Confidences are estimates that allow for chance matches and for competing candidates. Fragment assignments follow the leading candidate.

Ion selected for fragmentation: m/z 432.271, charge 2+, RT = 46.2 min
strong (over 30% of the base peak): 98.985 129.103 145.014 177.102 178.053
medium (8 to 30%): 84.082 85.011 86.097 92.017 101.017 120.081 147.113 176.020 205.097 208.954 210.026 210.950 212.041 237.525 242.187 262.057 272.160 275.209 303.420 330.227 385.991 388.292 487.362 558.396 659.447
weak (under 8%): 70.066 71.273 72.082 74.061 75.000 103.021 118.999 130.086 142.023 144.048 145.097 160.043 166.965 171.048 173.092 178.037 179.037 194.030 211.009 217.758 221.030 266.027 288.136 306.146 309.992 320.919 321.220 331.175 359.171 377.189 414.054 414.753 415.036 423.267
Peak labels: y1 +K 147.11, y2 +K 275.21, y3 +L 388.29, y4 +V 487.36, y5 +A 558.40, y6 +T 659.45, y6^2 330.23, b2 +GF 205.10, b3 +T 306.15, y1-18 129.10, y1-17 130.09, y6-18^2 321.22, b3-18 288.14, b4-18 359.17, a2 177.10, precursor-18^2 423.27, TAV internal 272.16, V immonium 72.08, T immonium 74.06, K-17 immonium 84.08, L/I immonium 86.10, F immonium 120.08
First choice: GFTAVLKK
Confidence: 0.99
Next best: n/a
PTMs: none
Chemical formula: C41H70N10O10
Backbone bonds with an ion: 6 of 7
Protein's organism: Drosophila virilis
Precursor neutral mass: 862.527 Da

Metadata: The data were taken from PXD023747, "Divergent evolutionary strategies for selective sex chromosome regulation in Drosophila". Source species: Drosophila virilis. The study asks how the dosage compensation complex selects X-chromosome binding sites in Drosophila virilis compared with D. melanogaster. FLAG-tagged virilis MSL2 was affinity-purified and its interacting proteins identified by label-free mass spectrometry against FLAG-only control pull-downs, with 4 biological replicates each. Experimental condition: treatment: FLAG pull-down of MSL2vir-FLAG; extract: anti-FLAG affinity purification, on-bead tryptic digest. Protease used: trypsin. These are HCD spectra acquired on Q Exactive HF.